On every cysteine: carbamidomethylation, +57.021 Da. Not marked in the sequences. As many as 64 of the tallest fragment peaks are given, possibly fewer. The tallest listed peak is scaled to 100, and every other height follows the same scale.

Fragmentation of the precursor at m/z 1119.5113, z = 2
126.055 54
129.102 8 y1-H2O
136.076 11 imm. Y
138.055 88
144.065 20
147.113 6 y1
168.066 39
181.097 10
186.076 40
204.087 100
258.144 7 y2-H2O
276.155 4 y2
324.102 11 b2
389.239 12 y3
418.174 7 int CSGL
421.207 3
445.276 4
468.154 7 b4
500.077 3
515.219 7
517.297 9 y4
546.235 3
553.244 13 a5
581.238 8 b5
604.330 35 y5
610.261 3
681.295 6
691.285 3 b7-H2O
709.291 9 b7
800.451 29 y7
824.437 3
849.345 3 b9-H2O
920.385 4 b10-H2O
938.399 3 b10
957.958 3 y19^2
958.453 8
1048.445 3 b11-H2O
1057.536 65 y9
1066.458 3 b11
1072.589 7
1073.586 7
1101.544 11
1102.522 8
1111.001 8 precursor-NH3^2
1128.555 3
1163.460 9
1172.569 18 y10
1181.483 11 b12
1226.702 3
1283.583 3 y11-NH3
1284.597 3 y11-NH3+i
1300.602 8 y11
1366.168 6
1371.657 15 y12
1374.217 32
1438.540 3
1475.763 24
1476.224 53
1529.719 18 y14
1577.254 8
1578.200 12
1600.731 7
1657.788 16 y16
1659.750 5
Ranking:
* YCSGLGAGTAQDPCPVSQLEK, near certain, 99%
PTMs: only the fixed ones
Calculated monoisotopic mass: 2237.0093 Da
Intensity explained: 38%
Organism: Homo sapiens
Measured neutral mass: 2237.008 Da
Order not shown by the fragments: Y1-C2, S3-G4, G6-A7, G8-T9, P13-C14, P15-V16

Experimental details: The sample comes from Homo sapiens. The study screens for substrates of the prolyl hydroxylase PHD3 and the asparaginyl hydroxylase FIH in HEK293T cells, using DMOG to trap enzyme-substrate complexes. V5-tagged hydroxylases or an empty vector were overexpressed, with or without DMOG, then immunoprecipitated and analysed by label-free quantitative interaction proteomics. Sample conditions: strain: HEK293T; medium: DMEM with 10% fetal calf serum and 2 mM glutamine; method: Q Exactive, HCD, label-free. Peptides were produced with trypsin as the protease. Which fragmentation method? HCD.